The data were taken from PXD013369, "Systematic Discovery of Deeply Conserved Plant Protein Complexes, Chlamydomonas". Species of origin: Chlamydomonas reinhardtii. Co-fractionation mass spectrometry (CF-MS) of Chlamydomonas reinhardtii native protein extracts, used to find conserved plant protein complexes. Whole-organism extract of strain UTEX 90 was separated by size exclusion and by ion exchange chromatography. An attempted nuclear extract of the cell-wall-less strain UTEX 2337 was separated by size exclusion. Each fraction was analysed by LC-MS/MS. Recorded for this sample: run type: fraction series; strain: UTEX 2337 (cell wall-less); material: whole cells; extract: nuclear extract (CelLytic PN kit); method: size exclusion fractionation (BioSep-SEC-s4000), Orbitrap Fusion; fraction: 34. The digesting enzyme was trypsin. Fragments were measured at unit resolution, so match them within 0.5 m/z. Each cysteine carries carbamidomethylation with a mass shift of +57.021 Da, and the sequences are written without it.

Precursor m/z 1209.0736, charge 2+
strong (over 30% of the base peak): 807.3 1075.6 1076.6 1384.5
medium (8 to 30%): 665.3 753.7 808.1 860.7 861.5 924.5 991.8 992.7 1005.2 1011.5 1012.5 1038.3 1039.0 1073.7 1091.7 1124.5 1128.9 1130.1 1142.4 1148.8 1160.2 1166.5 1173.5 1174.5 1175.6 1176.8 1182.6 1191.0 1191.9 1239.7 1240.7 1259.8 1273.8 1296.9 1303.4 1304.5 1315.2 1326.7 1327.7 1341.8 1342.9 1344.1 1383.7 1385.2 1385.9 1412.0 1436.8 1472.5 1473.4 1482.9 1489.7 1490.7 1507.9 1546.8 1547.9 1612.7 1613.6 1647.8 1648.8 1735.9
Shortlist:
* NTLLQSLTGYSDLSCM[+15.9949]TGAVAAK (highly likely)
Formula: C101H169N27O37S2
Precursor mass error: -11.9 ppm
Share of listed intensity explained: 19%
Bond coverage: 8 of 22
Taxon: Chlamydomonas reinhardtii
Measured neutral mass: 2416.133 Da
Stretches of unproven order: N1-L7, C15-K23
Assigned peaks: y9 = 924.5 | y10 = 1011.5 | y11 = 1124.5 | y12 = 1239.7 | y13 = 1326.7 | y14 = 1489.7 | y15 = 1546.8 | y16 = 1647.8 | b10 = 1091.7 | b10-18 = 1073.7 | y10 iso1 = 1012.5 | y13 iso1 = 1327.7 | y15 iso1 = 1547.9 | y16 iso1 = 1648.8